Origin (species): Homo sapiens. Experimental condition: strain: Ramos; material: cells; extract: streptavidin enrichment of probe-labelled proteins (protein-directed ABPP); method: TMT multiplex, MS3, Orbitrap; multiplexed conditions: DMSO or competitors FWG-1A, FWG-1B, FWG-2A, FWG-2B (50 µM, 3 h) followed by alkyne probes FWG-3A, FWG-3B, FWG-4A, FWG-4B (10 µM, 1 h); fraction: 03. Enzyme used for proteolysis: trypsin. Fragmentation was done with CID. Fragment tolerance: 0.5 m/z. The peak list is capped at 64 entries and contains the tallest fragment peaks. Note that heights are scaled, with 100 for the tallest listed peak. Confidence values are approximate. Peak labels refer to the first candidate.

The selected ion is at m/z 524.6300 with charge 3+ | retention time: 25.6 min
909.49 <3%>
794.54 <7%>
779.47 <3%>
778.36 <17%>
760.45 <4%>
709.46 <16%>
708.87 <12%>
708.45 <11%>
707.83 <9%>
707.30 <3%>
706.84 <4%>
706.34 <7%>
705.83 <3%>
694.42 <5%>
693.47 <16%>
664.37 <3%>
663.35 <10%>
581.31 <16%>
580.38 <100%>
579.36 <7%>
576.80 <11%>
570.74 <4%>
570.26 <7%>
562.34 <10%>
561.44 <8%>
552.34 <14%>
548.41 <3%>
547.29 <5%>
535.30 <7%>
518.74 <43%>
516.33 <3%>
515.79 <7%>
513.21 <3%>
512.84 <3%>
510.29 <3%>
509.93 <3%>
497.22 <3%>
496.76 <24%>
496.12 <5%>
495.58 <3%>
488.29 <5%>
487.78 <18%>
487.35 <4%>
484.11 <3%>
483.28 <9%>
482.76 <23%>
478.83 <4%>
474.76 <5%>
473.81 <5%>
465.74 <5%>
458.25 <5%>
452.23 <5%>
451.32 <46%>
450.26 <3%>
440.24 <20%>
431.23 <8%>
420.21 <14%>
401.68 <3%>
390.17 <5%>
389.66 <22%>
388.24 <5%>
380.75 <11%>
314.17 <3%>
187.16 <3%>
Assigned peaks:
  380.75 b4-H2O(2+)
  389.66 b4(2+)
  440.24 b5(2+)
  451.32 y1
  452.23 y1+i
  487.78 b6-H2O(2+)
  496.76 b6(2+)
  518.74 prec-H2O(3+)
  552.34 b7-H2O(2+)
  561.44 b7(2+)
  562.34 y2-H2O
  580.38 y2
  581.31 y2+i
  663.35 b3
  664.37 b3+i
  693.47 y3
  694.42 y3+i
  778.36 b4
  779.47 b4+i
  794.54 y4
  909.49 y5
Candidates, best first:
1. DDK(+304.21)DTIEK(+304.21)	very strong
Modified residues: a TMTpro tag on K3 and a TMTpro tag on K8; Molecular formula: C55[13C]14H116N12[15N]4O24; Calculated mass: 1570.8699 Da; Explained intensity: 61%; Backbone bonds with an ion: 5 of 7; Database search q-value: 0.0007; Order taken from the database: D1-K3